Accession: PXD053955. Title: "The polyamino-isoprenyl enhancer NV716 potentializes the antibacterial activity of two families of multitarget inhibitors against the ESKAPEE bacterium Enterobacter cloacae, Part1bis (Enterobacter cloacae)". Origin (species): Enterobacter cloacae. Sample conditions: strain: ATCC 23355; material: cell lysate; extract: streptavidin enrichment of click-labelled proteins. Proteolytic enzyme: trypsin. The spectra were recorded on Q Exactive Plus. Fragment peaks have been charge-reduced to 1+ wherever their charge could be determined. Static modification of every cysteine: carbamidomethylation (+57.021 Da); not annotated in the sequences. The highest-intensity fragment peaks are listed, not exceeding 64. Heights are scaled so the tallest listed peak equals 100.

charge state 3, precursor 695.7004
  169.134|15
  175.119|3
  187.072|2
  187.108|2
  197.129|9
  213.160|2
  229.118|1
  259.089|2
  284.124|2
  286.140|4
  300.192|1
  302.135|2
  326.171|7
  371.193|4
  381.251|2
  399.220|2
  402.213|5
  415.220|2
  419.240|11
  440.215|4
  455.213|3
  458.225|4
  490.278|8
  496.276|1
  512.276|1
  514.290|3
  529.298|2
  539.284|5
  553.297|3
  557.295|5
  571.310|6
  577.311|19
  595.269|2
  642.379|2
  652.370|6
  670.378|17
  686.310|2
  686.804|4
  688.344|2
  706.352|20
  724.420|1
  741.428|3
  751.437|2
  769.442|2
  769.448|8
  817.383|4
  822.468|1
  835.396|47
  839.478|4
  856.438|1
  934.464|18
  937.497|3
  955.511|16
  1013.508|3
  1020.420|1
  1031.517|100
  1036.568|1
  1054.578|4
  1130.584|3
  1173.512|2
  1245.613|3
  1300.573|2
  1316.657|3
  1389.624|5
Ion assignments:
internal VP-28	169.134
y(1)	175.119
internal AD	187.072
internal SV	187.108
internal VP	197.129
internal VL	213.160
internal VE	229.118
internal VDS-18	284.124
internal VAD	286.140
internal SVL	300.192
internal VDS	302.135
internal PVE	326.171
b(4)	371.193
y(3)-17	402.213
internal DSVL	415.220
y(3)	419.240
b(5)-18	440.215
internal PVEE	455.213
b(5)	458.225
y(4)	490.278
a(6)	529.298
b(6)-18	539.284
b(6)	557.295
y(5)	577.311
a(7)	642.379
b(7)-18	652.370
b(7)	670.378
y(6)-18	688.344
y(6)	706.352
b(8)-18	751.437
b(8)	769.448
y(7)-18	817.383
b(9)-18	822.468
y(7)	835.396
y(8)	934.464
b(10)-18	937.497
b(10)	955.511
y(9)-18	1013.508
y(9)	1031.517
b(11)-18	1036.568
b(11)	1054.578
y(10)	1130.584
y(11)	1245.613
y(12)	1316.657
Rank 1: VGVDSVLVADVPVEESAPFR
Certainty: 99%
Elemental formula: C93H149N23O31
Monoisotopic mass: 2084.0790 Da
Precursor error: +0.2 ppm
Measured neutral mass: 2084.079 Da
Order taken from the database: V1-D4, P18-F19